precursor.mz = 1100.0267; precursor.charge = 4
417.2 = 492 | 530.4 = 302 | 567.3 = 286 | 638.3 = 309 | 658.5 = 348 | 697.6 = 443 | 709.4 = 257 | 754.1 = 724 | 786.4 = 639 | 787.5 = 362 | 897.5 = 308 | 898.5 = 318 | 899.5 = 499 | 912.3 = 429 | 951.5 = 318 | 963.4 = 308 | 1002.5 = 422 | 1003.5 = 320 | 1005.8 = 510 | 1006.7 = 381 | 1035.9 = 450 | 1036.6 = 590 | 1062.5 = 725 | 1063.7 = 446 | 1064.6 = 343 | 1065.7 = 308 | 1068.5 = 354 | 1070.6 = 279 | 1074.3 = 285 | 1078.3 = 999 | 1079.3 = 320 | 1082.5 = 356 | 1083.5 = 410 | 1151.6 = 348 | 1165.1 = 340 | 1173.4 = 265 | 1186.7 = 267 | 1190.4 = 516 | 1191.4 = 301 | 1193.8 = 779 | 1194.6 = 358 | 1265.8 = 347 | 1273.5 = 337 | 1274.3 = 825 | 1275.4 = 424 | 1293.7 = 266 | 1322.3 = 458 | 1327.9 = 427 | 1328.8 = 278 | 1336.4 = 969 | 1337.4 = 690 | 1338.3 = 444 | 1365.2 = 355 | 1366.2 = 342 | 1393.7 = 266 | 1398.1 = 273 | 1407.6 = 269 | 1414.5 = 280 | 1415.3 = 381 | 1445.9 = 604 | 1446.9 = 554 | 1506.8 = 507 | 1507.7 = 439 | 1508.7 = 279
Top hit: APVWLAAQNSLNQLSEQC(cam)GEEFTSSQEVTEYLQQLLER as its M+1 isotope
Estimated probability: 85%
Alternatives: none found
Modifications: carbamidomethylation on C18 | Molecular formula: C190H295N51O67S | Backbone bonds with an ion: 15 of 37 | Order not fixed by the main ion series: A1-L5, Q8-N9, S10-L11, N12-L14, S15-Q17, E20-E30, L36-R38
Identified fragments:
1193.8 → y20²⁺
1062.5 → y8
786.4 → y6
1445.9 → y24²⁺
1506.8 → b14
899.5 → y7
417.2 → y3
1063.7 → y8 13C
1507.7 → b14 13C
787.5 → y6 13C
658.5 → y5
1151.6 → b11
1165.1 → y19²⁺
1273.5 → y21²⁺
951.5 → b9
638.3 → b6
530.4 → y4
567.3 → b5
709.4 → b7

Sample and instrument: The peptides result from digestion with trypsin. Mass spectrometer: LTQ Orbitrap Velos. Fragment tolerance: 0.5 m/z.